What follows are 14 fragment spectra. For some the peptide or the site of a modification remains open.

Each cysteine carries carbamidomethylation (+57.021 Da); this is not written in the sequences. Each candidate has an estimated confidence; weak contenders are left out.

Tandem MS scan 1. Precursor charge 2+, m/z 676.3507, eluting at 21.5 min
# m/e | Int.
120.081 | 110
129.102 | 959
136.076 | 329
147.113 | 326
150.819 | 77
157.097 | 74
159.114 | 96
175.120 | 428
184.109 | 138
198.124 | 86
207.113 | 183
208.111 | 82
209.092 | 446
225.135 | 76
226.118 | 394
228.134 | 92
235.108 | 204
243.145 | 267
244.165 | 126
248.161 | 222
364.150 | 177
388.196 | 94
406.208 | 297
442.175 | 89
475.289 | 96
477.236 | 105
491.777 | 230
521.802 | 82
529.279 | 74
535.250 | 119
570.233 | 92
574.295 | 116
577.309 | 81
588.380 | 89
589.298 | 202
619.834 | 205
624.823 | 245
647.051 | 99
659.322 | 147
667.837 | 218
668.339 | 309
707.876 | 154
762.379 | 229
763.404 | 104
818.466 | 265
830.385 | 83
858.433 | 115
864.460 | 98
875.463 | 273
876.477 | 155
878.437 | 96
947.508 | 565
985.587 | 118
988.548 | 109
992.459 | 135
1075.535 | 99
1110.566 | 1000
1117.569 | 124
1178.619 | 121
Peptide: AYEILSNEEKR
Probability correct: 0.55
Assignments: 136.076 Imm-Y; 175.120 y1; 207.113 a2; 235.108 b2; 364.150 b3; 477.236 b4; 589.298 b10++; 667.837 precursor-NH3++; 668.339 precursor-NH3++ M+1; 762.379 y6; 858.433 y7-NH3; 875.463 y7; 988.548 y8; 1117.569 y9

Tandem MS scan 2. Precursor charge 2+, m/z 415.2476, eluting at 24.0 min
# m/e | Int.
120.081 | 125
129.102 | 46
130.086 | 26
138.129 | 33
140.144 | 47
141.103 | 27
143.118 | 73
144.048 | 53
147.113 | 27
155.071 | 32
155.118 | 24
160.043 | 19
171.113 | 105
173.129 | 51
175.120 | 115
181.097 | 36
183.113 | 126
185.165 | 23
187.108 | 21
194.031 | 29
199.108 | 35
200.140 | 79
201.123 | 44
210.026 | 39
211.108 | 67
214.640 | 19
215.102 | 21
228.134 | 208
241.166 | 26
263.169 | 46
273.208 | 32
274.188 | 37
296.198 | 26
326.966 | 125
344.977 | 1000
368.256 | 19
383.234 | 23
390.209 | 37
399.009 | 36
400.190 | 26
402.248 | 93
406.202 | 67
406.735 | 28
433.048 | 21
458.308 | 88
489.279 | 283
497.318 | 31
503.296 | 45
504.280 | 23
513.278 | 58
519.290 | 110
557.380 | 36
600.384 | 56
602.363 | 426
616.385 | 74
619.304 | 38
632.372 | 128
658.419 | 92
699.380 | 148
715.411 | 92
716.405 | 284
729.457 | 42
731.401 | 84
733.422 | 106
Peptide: LNLSQVR
Probability correct: 0.95
Assignments: 175.120 y1; 200.140 a2; 211.108 b2-NH3; 228.134 b2; 274.188 y2; 402.248 y3; 406.735 precursor-NH3++; 489.279 y4; 602.363 y5; 699.380 y6-NH3; 716.405 y6

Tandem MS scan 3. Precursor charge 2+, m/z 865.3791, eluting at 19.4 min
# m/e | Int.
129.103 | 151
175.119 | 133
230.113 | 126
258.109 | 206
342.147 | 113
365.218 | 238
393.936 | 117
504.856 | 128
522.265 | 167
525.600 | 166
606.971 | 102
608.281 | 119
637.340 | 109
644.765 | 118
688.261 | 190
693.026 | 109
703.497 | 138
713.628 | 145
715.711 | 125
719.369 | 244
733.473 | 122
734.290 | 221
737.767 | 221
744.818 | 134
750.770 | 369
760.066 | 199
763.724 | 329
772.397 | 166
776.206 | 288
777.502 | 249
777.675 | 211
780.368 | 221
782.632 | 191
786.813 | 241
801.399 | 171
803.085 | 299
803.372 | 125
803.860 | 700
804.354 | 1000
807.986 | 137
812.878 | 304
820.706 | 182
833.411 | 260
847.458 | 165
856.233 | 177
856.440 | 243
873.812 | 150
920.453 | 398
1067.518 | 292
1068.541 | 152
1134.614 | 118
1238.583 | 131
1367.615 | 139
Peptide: not identified

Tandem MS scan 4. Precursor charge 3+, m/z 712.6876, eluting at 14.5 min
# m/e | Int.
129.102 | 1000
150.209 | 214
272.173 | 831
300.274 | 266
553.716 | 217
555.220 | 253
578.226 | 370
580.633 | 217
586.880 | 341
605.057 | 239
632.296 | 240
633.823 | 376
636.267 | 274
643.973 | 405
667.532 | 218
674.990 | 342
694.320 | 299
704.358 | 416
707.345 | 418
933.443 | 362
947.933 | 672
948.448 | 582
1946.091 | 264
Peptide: no peptide assigned

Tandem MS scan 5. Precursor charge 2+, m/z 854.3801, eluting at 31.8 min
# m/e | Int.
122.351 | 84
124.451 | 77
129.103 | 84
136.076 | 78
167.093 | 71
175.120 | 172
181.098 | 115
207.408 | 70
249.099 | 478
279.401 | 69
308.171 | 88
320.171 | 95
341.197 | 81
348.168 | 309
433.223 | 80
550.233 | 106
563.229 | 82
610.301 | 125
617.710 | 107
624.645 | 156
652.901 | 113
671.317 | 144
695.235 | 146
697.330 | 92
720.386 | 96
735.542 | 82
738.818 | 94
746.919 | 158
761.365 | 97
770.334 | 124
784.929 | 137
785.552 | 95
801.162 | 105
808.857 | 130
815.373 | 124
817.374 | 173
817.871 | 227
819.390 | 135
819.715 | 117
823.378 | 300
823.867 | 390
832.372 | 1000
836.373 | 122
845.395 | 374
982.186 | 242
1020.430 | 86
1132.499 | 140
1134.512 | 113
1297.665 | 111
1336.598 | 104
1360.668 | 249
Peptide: unknown

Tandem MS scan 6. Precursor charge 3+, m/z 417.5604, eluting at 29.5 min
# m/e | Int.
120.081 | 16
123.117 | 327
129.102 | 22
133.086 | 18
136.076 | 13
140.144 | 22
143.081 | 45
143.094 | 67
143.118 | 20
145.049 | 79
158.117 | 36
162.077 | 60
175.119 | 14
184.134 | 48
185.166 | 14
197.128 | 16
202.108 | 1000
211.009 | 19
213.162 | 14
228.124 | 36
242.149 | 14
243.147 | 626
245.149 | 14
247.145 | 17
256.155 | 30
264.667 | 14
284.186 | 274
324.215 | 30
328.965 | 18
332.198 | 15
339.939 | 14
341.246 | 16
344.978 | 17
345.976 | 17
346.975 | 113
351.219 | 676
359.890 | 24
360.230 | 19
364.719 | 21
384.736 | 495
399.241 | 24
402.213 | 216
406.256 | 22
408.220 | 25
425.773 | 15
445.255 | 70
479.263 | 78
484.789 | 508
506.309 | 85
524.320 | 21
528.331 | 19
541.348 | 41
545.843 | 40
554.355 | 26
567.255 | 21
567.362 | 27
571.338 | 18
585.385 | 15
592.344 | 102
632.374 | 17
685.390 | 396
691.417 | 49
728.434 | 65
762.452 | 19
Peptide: no reliable match

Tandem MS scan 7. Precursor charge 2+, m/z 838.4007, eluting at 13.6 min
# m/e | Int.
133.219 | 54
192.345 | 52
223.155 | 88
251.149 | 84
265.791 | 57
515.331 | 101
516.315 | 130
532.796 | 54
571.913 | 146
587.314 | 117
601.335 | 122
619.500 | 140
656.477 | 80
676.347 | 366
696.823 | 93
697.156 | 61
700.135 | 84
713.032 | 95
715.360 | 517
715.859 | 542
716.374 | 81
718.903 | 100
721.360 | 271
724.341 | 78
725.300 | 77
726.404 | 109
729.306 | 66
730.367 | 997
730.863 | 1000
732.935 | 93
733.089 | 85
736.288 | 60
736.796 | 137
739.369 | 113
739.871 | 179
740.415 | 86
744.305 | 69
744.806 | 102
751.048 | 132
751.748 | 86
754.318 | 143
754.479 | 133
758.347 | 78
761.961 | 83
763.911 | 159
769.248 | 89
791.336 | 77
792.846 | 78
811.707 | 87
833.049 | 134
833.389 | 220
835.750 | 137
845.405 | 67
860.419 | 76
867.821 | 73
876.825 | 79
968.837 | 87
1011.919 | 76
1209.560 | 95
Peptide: no reliable match

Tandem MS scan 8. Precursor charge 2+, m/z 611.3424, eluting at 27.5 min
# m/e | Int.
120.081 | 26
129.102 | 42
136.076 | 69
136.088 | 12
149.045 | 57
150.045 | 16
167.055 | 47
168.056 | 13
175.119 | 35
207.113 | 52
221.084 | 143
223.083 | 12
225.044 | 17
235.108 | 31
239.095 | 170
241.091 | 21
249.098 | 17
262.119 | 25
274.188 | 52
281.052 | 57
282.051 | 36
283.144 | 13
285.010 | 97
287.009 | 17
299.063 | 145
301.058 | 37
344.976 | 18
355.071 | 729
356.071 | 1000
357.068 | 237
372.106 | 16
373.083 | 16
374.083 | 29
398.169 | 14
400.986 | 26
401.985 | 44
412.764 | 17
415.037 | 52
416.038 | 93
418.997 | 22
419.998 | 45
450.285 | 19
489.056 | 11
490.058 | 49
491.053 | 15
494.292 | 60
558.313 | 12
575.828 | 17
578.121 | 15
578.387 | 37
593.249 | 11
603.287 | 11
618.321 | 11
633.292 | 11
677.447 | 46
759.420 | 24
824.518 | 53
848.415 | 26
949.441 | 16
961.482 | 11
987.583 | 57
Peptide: AYYFVKFKR
Probability correct: 0.90
Assignments: 120.081 Imm-F; 136.076 Imm-Y; 175.119 y1; 207.113 a2; 235.108 b2; 398.169 b3; 412.764 y6++; 450.285 y3; 494.292 y7++; 575.828 y8++; 578.387 y4; 677.447 y5; 824.518 y6; 987.583 y7

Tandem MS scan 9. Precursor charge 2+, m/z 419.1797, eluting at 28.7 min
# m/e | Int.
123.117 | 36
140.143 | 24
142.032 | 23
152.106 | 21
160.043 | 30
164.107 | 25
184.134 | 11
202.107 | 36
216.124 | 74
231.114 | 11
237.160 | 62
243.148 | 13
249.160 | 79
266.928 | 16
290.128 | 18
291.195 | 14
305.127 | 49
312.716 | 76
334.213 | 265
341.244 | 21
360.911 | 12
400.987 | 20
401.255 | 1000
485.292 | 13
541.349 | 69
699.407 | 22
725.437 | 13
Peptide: not identified

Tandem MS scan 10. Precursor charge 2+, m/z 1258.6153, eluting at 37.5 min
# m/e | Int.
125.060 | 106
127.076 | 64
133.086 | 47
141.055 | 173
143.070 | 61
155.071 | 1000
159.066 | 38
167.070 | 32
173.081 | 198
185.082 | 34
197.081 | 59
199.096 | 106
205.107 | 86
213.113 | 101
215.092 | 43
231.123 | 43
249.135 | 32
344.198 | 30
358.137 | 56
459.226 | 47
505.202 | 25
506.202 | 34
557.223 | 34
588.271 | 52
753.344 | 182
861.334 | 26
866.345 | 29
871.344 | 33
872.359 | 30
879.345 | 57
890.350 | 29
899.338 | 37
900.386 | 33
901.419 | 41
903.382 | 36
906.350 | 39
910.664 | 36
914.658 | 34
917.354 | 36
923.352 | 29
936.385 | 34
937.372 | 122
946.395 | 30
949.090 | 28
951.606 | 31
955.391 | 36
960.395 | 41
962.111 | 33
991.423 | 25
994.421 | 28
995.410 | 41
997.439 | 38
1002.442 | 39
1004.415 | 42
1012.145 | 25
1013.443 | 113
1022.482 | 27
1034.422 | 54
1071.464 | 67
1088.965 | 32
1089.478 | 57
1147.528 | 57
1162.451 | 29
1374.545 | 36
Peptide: no peptide assigned

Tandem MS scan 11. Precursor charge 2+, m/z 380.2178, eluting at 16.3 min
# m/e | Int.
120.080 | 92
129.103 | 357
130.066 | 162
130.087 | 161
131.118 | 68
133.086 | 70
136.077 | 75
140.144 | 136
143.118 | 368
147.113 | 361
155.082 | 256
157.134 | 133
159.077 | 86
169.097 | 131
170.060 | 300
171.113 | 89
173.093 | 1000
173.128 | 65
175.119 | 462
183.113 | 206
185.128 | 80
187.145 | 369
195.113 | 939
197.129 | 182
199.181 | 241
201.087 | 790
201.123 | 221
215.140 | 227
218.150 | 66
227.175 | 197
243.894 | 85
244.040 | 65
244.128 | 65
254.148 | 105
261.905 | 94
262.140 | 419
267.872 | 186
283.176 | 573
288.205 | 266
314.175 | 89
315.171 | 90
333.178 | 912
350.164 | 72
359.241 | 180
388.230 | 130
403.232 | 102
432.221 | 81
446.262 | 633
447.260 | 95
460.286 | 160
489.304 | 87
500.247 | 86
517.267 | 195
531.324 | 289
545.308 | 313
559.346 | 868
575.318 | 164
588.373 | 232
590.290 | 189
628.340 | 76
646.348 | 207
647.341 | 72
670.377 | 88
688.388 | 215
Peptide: AEIIADK
Probability correct: 0.95
Assignments: 129.103 y1-H2O; 130.087 y1-NH3; 147.113 y1; 173.093 a2; 201.087 b2; 244.128 y2-H2O; 262.140 y2; 314.175 b3; 315.171 y3-H2O; 333.178 y3; 446.262 y4; 559.346 y5; 670.377 y6-H2O; 688.388 y6

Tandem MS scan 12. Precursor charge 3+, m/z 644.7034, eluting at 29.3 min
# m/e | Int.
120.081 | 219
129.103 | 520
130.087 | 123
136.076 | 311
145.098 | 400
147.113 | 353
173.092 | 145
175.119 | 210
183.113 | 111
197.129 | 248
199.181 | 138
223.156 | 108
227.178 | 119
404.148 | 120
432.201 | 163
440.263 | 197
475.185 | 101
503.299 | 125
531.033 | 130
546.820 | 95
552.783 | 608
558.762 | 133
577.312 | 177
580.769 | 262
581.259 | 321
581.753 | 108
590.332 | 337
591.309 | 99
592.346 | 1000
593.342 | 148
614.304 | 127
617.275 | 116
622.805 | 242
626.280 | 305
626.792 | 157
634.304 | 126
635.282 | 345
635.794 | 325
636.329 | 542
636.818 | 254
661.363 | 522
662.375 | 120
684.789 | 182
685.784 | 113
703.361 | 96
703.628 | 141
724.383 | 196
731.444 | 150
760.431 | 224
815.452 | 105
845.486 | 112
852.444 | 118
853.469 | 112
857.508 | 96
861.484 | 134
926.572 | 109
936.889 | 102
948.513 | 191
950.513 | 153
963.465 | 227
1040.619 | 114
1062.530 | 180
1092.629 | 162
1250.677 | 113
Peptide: IIKPLQYQSTVASGTVAR
Probability correct: 0.90
Assignments: 136.076 Imm-Y; 175.119 y1; 199.181 a2; 227.178 b2; 503.299 y5; 590.332 y6; 661.363 y7; 760.431 y8; 853.469 y16++; 861.484 y9; 948.513 y10

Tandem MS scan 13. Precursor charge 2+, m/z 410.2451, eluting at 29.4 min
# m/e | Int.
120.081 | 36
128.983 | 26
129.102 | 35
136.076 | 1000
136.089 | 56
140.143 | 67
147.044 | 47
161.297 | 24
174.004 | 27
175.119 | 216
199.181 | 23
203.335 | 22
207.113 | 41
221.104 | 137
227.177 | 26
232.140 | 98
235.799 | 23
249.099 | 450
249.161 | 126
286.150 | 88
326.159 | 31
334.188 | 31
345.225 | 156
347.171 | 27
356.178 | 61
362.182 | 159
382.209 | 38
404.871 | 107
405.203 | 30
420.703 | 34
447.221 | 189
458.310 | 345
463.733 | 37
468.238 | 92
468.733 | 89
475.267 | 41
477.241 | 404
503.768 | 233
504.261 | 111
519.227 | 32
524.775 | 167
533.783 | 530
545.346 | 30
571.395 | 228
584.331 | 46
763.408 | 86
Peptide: KM[Oxidation]AKLGR
Probability correct: 0.35
Assignments: 175.119 y1; 232.140 y2; 345.225 y3; 347.171 b3; 475.267 b4

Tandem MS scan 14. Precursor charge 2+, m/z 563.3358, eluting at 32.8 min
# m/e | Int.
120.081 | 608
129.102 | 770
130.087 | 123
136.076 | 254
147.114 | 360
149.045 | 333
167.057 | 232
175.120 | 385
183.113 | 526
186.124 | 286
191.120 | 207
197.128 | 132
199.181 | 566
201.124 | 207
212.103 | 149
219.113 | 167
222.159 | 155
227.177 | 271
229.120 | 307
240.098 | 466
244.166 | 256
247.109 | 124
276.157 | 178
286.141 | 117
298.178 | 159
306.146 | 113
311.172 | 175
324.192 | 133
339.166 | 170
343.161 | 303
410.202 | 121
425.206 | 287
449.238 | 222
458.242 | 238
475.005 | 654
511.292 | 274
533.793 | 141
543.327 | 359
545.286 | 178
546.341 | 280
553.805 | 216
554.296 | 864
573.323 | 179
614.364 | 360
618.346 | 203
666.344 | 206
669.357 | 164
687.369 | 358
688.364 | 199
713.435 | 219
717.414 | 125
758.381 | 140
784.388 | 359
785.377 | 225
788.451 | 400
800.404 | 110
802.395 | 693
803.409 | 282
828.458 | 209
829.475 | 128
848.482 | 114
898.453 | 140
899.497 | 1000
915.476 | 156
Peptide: LIADVAPSAIR
Probability correct: 0.95
Assignments: 175.120 y1; 199.181 a2; 227.177 b2; 543.327 y5; 614.364 y6; 713.435 y7; 828.458 y8; 899.497 y9

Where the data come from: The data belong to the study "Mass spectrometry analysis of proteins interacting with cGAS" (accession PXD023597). The sample is from Homo sapiens. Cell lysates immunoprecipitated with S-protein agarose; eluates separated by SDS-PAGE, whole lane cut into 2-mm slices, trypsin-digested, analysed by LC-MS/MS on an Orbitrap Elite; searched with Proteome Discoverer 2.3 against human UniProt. Digestion enzyme: trypsin. Setup: LTQ Orbitrap Elite, HCD.